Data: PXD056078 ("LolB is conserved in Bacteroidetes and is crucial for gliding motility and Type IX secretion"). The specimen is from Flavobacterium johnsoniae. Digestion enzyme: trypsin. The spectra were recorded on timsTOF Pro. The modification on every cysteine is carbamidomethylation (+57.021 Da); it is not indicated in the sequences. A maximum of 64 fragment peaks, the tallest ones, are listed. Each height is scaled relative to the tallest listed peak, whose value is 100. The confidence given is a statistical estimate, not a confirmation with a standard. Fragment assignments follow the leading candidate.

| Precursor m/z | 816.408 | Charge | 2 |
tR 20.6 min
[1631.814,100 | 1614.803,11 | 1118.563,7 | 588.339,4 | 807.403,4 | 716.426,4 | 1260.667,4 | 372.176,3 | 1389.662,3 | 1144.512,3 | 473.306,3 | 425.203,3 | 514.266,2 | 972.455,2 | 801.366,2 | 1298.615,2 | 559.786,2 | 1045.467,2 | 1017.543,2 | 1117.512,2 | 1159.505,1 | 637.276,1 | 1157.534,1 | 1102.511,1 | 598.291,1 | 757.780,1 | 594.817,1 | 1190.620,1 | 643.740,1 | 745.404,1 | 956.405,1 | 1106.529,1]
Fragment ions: 372.176 -> b_3+, 425.203 -> b_4-H2O+, 473.306 -> y_4+, 559.786 -> y_10++, 588.339 -> y_5+, 637.276 -> b_12++, 716.426 -> y_6+, 801.366 -> b_8+, 807.403 -> p-H2O++, 1118.563 -> y_10+, 1159.505 -> b_11+, 1389.662 -> y_13+, 1631.814 -> p+
Peptide candidates:
#1 EIEAATADDKN(+0.98)NVLK 98%
Calculated mass: 1630.8050 Da
Bonds covered: 8 of 14
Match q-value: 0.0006
Protein: Glycine dehydrogenase (decarboxylating) (gcvP, A5FMT0)
Protein's organism: Flavobacterium johnsoniae
Residues the ladder does not order: E1-I2, T6-D8, V13-K15